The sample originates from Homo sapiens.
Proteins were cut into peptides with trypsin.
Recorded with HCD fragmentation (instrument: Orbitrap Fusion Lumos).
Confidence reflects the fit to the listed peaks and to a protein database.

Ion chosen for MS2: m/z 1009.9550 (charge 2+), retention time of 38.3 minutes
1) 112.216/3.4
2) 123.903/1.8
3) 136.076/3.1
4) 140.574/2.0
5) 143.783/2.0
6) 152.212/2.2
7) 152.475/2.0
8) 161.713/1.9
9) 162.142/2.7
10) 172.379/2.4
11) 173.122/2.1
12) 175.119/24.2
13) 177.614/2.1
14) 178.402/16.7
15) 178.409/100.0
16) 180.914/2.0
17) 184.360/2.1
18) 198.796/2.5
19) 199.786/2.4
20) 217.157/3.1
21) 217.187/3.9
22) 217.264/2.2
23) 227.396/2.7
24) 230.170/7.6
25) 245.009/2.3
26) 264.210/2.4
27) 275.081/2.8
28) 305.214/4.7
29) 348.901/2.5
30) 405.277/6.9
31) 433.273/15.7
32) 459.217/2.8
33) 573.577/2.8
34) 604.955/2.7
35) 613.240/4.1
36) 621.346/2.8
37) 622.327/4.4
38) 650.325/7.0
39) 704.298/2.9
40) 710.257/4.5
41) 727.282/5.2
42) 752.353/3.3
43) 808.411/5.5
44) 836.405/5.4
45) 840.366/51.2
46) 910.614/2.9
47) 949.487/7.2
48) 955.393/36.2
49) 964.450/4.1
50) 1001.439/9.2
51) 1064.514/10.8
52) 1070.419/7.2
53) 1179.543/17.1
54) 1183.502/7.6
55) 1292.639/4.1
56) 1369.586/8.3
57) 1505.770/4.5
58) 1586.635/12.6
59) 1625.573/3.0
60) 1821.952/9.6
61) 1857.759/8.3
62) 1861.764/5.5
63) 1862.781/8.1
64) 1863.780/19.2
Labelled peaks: 136.076 (immonium Y), 175.119 (y1), 275.081 (internal NC[+57.0215]), 305.214 (whole tag), 405.277 (a1), 433.273 (b1), 613.240 (y4), 622.327 (a3), 650.325 (b3), 710.257 (y5-NH3), 727.282 (y5), 808.411 (a4), 836.405 (b4), 840.366 (y6), 949.487 (b5), 955.393 (y7), 1001.439 (precursor-NH3(2+)), 1064.514 (b6), 1070.419 (y8), 1179.543 (b7), 1183.502 (y9), 1369.586 (y10), 1586.635 (y12)
Best candidate: [+304.2071]-QGC[+57.0215]WLDDINC[+57.0215]YDR, probability 0.99
Mods: a TMTpro tag on the N-terminus, carbamidomethylation on C3 and carbamidomethylation on C10
Formula: C79[13C]7H128N22[15N]2O28S2
Error: +0.4 ppm
Share of listed intensity explained: 50%
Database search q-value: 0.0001
Source protein: Activin receptor type-2A (ACVR2A, P27037)
Position in protein: 76-88
Neutral mass: 2017.895 Da